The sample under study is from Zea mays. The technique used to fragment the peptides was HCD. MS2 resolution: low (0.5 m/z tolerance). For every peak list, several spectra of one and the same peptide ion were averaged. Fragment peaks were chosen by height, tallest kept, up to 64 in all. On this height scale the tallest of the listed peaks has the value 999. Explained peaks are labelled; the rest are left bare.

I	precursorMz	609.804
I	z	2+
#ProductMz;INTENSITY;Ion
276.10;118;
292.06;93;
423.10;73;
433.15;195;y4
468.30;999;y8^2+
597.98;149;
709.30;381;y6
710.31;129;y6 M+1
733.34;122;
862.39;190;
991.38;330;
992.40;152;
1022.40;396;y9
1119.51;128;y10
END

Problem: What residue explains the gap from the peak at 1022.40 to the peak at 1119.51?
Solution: Gap 97.11: proline (P), residue mass 97.05.

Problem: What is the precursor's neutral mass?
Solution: (m/z − 1.00728) × 2 = 1217.593 Da.

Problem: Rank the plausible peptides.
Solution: VPSPEFEGQTK [near certain, 99%]

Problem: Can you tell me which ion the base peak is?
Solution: The ion y8^2+ accounts for m/z 468.30: the last 8 residues (PEFEGQTK), charge 2+.

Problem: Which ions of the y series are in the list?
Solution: y4, y6, y8, y9 and y10.